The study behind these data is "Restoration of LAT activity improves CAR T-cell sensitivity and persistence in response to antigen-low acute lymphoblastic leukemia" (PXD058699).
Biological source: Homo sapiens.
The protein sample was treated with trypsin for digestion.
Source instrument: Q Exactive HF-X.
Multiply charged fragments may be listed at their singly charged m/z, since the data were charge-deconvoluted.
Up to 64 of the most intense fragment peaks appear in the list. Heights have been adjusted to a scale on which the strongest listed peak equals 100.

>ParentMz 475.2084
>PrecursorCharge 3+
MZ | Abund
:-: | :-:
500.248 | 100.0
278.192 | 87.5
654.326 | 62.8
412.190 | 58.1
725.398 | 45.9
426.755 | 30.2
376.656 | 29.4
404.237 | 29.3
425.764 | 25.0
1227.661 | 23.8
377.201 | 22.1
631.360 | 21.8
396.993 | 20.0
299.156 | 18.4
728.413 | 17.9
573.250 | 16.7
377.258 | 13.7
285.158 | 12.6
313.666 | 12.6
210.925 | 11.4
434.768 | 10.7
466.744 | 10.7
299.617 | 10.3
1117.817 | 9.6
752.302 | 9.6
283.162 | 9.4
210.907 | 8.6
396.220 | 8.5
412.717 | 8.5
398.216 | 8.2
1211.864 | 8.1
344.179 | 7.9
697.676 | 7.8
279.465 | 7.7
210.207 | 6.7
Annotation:
| m/z | ion |
|---|---|
| 278.192 | y2 |
| 573.250 | y5 |
| 299.617 | b4(2+) |
| 752.302 | b6 |
| 376.656 | b6(2+) |
| 404.237 | y4-98 |
| 631.360 | y7-98 |
| 728.413 | y8-98 |
| 283.162 | b2-17 |
| 500.248 | b4-98 |
| 299.156 | b5-98(2+) |
| 654.326 | b6-98 |
| 377.201 | b7-98(2+) |
| 412.717 | b8-98(2+) |
| 285.158 | internal GVAG |
Leading candidate: HR(+6.02)MS(+79.97)PGVAGS(+79.97)PR(+6.02) [99%]
Modifications: a heavy SILAC label on R2, phosphorylation on S4, phosphorylation on S10 and a heavy SILAC label on R12
Elemental formula: C39[13C]12H88N20O21P2S
Calculated mass: 1422.6031 Da
Error: +0.2 ppm
Explained intensity: 58%
Bonds covered: 4 of 11
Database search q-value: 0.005
Protein: Nuclear receptor coactivator 2 (NCOA2, Q15596)
Protein positions: 490-501
Species: Homo sapiens
Order not fixed by the main ion series: H1-S4, P5-G6, A8-S10, P11-R12